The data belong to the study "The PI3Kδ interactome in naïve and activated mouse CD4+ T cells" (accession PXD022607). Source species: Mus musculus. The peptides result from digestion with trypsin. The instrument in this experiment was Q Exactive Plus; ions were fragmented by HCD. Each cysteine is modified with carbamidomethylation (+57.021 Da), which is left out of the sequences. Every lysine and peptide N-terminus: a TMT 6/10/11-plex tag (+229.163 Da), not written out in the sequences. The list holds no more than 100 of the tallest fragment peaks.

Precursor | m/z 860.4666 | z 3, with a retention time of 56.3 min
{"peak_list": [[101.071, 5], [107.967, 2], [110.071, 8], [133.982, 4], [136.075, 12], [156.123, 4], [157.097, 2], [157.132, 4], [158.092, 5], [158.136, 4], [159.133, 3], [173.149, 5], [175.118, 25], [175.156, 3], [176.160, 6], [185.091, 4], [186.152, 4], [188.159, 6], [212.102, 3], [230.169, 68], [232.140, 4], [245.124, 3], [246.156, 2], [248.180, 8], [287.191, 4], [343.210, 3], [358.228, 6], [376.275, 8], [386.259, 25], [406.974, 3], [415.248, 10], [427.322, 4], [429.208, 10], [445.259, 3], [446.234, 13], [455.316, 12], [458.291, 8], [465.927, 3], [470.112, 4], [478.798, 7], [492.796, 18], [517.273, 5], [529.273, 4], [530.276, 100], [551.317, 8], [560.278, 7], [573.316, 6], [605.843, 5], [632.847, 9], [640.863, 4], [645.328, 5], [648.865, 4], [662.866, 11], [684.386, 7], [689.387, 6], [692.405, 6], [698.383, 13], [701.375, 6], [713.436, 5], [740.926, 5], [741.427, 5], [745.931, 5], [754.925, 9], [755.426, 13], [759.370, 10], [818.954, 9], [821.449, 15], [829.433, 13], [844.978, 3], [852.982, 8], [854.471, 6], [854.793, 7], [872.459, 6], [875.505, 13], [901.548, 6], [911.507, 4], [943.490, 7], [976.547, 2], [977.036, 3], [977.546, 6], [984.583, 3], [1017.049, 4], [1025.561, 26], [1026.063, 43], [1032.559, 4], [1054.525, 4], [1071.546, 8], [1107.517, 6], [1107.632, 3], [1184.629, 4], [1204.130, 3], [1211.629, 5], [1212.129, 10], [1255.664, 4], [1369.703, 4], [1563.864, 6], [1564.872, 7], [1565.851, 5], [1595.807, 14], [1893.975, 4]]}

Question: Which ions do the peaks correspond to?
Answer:
- y1, 175.118
- y4, 446.234
- y5, 517.273
- y6, 645.328
- y7, 759.370
- y8, 872.459
- y9, 943.490
- y10, 1071.546
- y11, 1184.629
- y12, 1255.664
- y13, 1369.703
- y15, 1595.807
- y16(2+), 977.036
- y17(2+), 1025.561
- b1, 287.191
- b2, 415.248
- b3, 530.276
- b5, 984.583
- b5(2+), 492.796
- b7(2+), 605.843
- b8(2+), 662.866
- b9(2+), 698.383
- b10(2+), 754.925
- b11(2+), 818.954
- b12(2+), 854.471
- y1-NH3, 158.092
- y2-NH3, 245.124
- y4-NH3, 429.208
- y10-NH3, 1054.525
- y17-NH3(2+), 1017.049
- precursor-NH3(3+), 854.793
- int. PS-CO, 157.097
- int. PS, 185.091
- int. PK-CO, 427.322
- int. PK, 455.316
- Q immonium, 101.071
- cleaved tag, 230.169
- b10(2+) 13C, 755.426
- y16(2+) 13C, 977.546
- y17(2+) 13C, 1026.063

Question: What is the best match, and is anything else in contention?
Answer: {"GQDPKPENAIQALNQAPSSR": "confident, 99%"}

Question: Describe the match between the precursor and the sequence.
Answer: Using the theoretical m/z of 860.4696, one obtains an error of -3.5 ppm.

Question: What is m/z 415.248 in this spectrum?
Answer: Ion: b2. m/z: 415.248. Corresponds to the first 2 residues (GQ), charge 1+.

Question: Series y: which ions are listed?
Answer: y1, y4, y5, y6, y7, y8, y9, y10, y11, y12, y13, y15, y16 and y17.

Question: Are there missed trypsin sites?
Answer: Missed cleavages: none.